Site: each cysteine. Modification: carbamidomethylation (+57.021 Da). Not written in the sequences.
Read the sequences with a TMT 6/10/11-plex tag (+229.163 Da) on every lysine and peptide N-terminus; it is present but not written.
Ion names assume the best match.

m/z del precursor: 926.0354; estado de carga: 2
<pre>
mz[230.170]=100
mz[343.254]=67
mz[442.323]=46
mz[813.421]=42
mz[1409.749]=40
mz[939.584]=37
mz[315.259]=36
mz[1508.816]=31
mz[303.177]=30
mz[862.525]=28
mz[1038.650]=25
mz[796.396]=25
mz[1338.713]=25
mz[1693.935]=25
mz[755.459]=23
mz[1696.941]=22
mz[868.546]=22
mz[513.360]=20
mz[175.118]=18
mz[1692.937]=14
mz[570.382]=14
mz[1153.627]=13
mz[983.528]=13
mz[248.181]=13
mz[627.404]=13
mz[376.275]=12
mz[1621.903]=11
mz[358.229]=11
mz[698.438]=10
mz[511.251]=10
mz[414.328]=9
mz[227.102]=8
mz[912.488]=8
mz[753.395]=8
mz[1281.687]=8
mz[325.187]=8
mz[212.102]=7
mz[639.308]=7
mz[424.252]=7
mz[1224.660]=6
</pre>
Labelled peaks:
m/z 175.118: y1+
m/z 212.102: int(PGG)
m/z 230.170: whole tag
m/z 303.177: y2+
m/z 315.259: a1+
m/z 325.187: int(AVPG)
m/z 343.254: b1+
m/z 414.328: a2+
m/z 442.323: b2+
m/z 511.251: int(PGGLGE)
m/z 513.360: b3+
m/z 570.382: b4+
m/z 627.404: b5+
m/z 698.438: b6+
m/z 755.459: b7+
m/z 796.396: y8-NH3+
m/z 813.421: y8+
m/z 868.546: b8+
m/z 912.488: y9+
m/z 939.584: b9+
m/z 983.528: y10+
m/z 1038.650: b10+
m/z 1153.627: y12+
m/z 1224.660: y13+
m/z 1281.687: y14+
m/z 1338.713: y15+
m/z 1409.749: y16+
m/z 1508.816: y17+
Peptide call: LVAGGAGLAVPGGLGEQR, 99%
Mods: only the fixed ones
Formula: C78[13C]4H140N23[15N]O24
Share of listed intensity explained: 81%
Bonds covered: 12 of 17
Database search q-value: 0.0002
Source protein: Polycystin-2 (Pkd2, O35245)
Protein's organism: Mus musculus
Measured neutral mass: 1850.056 Da

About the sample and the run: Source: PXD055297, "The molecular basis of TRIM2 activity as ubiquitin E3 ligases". The study covers Homo sapiens and Mus musculus. Sample conditions: method: TMT isobaric labelling, high pH reversed-phase fractionation, nanoLC-MS/MS DDA; fraction: fraction 3. Protease for the digest: trypsin. Fragmentation was carried out by HCD.